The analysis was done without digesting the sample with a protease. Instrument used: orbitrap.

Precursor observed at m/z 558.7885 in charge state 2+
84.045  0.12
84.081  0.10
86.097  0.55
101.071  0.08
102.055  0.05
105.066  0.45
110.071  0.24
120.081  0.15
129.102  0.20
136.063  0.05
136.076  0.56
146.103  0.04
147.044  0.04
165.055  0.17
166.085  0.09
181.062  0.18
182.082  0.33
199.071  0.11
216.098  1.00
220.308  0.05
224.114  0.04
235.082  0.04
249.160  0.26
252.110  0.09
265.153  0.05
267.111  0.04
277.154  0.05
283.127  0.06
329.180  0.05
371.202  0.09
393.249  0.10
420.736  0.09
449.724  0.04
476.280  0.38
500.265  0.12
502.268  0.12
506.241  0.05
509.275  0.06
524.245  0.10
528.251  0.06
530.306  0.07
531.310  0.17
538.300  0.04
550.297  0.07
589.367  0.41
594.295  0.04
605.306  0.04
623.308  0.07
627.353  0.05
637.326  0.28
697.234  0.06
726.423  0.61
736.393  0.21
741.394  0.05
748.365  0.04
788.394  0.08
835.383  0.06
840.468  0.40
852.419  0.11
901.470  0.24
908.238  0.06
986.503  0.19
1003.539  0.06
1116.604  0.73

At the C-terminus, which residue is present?
F, phenylalanine.

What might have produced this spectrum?
- SQIEEHKVF	0.99

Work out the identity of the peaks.
84.045 [imm(E-H2O)], 84.081 [imm(K-NH3)], 86.097 [imm(L/I)], 101.071 [imm(Q)], 102.055 [imm(E)], 110.071 [imm(H)], 120.081 [imm(F)], 166.085 [y_1], 199.071 [b_2-NH3], 216.098 [b_2], 265.153 [y_2], 329.180 [b_3], 393.249 [y_3], 524.245 [int(EEHK)], 530.306 [y_4], 788.394 [y_6], 835.383 [b_7-NH3], 852.419 [b_7], 901.470 [y_7]
Apparently also in the isolation window: IYNHITTRV/2 at m/z 558.81, with 277.154 [b_2], 476.280 [y_4], 528.251 [b_4], 589.367 [y_5], 726.423 [y_6], 840.468 [y_7]